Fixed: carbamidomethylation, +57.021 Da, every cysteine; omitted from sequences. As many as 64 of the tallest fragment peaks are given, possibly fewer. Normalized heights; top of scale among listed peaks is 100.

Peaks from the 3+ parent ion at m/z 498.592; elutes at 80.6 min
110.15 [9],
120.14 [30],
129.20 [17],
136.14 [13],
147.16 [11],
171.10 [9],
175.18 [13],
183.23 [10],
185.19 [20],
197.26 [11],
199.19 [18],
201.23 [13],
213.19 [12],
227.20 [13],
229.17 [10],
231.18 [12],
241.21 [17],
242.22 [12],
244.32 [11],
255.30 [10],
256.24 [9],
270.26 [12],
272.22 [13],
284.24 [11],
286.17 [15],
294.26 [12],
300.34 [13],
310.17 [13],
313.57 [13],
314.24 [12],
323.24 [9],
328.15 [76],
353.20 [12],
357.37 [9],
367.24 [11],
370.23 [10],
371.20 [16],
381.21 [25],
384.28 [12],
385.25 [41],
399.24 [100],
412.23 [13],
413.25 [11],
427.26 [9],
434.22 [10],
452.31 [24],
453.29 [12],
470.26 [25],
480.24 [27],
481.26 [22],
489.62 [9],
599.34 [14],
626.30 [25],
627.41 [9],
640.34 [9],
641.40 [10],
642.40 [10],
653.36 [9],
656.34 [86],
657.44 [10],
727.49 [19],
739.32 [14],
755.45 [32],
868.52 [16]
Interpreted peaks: F immonium at 120.14 | y1 at 147.16 | b2 at 213.19 | y2 at 294.26 | b3-H2O at 310.17 | b3 at 328.15 | b7 2+ at 370.23 | a4 at 371.20 | b4-H2O at 381.21 | b4 at 399.24 | y4-H2O at 434.22 | y4 at 452.31 | a5 at 470.26 | b5-H2O at 480.24 | y5 at 599.34 | b6 at 626.30 | b6 isotope at 627.41 | y12 2+ at 641.40 | y6 at 656.34 | y6 isotope at 657.44 | b7 at 739.32 | y7 at 755.45 | y8 at 868.52
Suggested sequence: [+26.0157]-EGDAVQLVGFGTFK (85%)
Theoretical neutral mass: 1492.7562 Da | Intensity explained: 53% | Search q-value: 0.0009

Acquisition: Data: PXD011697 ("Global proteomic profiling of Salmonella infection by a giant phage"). Origin (species): Salmonella phage SPN3US. Recorded for this sample: material: cells; medium: M9CA medium with glucose. The proteins underwent trypsin digestion. Instrument used: Orbitrap Fusion Lumos. MS2 resolution: low (0.5 m/z tolerance).